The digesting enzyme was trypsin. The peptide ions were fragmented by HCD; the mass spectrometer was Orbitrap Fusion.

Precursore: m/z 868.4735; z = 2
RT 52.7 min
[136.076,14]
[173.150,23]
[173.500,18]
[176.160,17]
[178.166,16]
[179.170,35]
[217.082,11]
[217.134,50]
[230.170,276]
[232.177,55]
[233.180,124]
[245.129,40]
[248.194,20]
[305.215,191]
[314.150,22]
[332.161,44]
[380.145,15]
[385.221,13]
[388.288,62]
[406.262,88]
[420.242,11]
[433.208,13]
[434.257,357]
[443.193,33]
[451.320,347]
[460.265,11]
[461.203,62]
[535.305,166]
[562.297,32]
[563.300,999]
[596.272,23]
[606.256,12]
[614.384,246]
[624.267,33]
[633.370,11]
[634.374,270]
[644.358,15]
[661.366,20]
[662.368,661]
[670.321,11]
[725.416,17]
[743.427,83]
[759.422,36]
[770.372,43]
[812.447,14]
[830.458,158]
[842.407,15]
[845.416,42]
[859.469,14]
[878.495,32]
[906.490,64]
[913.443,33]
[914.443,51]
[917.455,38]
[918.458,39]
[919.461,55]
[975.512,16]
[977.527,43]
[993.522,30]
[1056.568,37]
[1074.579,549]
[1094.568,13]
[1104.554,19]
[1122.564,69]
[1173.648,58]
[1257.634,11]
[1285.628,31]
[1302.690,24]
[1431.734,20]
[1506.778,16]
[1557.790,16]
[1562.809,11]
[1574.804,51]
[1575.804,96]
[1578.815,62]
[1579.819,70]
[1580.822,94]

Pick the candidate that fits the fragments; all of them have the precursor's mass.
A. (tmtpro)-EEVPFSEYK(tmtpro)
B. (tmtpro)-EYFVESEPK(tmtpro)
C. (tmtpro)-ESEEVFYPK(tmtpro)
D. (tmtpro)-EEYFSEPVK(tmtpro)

Answer: A
Looking at matched b and y ions, we get 16 for A, 4 for B, 4 for C and 6 for D.

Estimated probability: 99%
Matched peaks:
m/z 563.300: b2
m/z 662.368: b3
m/z 1074.579: y6
m/z 434.257: b1
m/z 451.320: y1
m/z 634.374: a3
m/z 614.384: y2
m/z 305.215: whole tag
m/z 535.305: a2
m/z 830.458: y4
m/z 406.262: a1
m/z 743.427: y3
m/z 1122.564: b7
m/z 906.490: b5
m/z 461.203: int PFSE
m/z 1173.648: y7
m/z 217.134: int PF-28
m/z 332.161: int PFS
m/z 977.527: y5
m/z 245.129: int PF
m/z 1056.568: y6-18
m/z 759.422: b4
m/z 624.267: int PFSEY
m/z 878.495: a5
m/z 1285.628: b8
m/z 993.522: b6
m/z 1302.690: y8
m/z 314.150: int PFS-18
m/z 1104.554: b7-18
m/z 725.416: y3-18
m/z 975.512: b6-18
m/z 380.145: int SEY
m/z 644.358: b3-18
m/z 136.076: imm Y
m/z 859.469: precursor-18^2
m/z 812.447: y4-18
m/z 1094.568: a7
m/z 217.082: int SE
m/z 1257.634: a8